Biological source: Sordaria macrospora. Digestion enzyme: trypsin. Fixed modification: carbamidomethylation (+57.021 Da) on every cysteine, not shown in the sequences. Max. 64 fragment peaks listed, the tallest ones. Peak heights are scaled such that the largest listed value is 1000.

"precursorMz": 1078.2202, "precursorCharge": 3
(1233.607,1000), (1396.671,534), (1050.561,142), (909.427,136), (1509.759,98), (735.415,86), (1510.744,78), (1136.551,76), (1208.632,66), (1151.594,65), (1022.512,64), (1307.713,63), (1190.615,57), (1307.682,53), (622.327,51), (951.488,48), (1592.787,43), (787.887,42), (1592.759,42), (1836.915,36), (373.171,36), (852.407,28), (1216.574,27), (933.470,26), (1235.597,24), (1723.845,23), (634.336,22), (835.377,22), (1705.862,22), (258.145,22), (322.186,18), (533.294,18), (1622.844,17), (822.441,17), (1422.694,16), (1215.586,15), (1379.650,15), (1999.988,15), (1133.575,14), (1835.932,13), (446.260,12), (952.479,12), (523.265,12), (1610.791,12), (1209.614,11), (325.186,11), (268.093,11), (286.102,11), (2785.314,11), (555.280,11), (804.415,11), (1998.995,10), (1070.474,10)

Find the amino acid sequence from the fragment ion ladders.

The 3+ precursor at m/z 1078.2202 corresponds to a neutral mass of 3231.639 Da.

Series: y; read from: C-terminus; start: water plus a proton (19.018):
y 446.260: +427.242 = a gap, not read here
y 533.294: +87.034 = S
y 634.336: +101.042 = T
y 852.407: +218.071 = maybe A + M(+15.99), or M + S; order not shown
y 909.427: +57.020 = G
y 1022.512: +113.085 = L/I
y 1136.551: +114.039 = N
y 1233.607: +97.056 = P
y 1396.671: +163.064 = Y
y 1509.759: +113.088 = L/I
y 1622.844: +113.085 = L/I
Subtract the last y ion from the whole peptide (MH+): 1609.80 = a gap, not read here

b series, N-terminal end first, starting from the mass of a proton (1.007):
b 322.186: +321.179 = a gap, not read here
b 523.265: +201.079 = maybe N + S; order not shown
b 622.327: +99.062 = V
b 735.415: +113.088 = L/I
b 822.441: +87.026 = S
b 951.488: +129.047 = E
b 1050.561: +99.073 = V
b 1151.594: +101.033 = T
b 1208.632: +57.038 = G
b 1307.682: +99.050 = V
b 1422.694: +115.012 = D
b 1610.791: +188.097 = maybe S + T; order not shown

Partial sequence: [321.179 Da][201.079 Da]VLSEVTGVD[188.097 Da]LLYPNLG[218.071 Da]TS[427.242 Da]. Leu and Ile weigh the same, so both are written L.

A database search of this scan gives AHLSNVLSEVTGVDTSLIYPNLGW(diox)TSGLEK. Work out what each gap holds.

- AHL: calculated 321.180, observed 321.179
- SN: calculated 201.075, observed 201.079
- TS: calculated 188.080, observed 188.097
- W(diox): calculated 218.069, observed 218.071
- GLEK: calculated 427.243, observed 427.242
The whole peptide comes to 3231.630 Da, against 3231.639 measured.

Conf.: probable
Assigned peaks:
- 446.260: y4+
- 533.294: y5+
- 634.336: y6+
- 852.407: y7+
- 909.427: y8+
- 1022.512: y9+
- 1136.551: y10+
- 1233.607: y11+
- 1396.671: y12+
- 1509.759: y13+
- 1622.844: y14+
- 322.186: b3+
- 523.265: b5+
- 622.327: b6+
- 735.415: b7+
- 822.441: b8+
- 951.488: b9+
- 1050.561: b10+
- 1151.594: b11+
- 1208.632: b12+
- 1307.682: b13+
- 1422.694: b14+
- 1610.791: b16+
- 258.145: y2-H2O+
- 835.377: y7-NH3+
- 1215.586: y11-H2O+
- 1216.574: y11-NH3+
- 1379.650: y12-NH3+
- 933.470: b9-H2O+
- 1133.575: b11-H2O+
- 1190.615: b12-H2O+
- 1592.787: b16-H2O+
- 1705.862: b17-H2O+
- 325.186: int(PNL)
- 373.171: int(TGVD)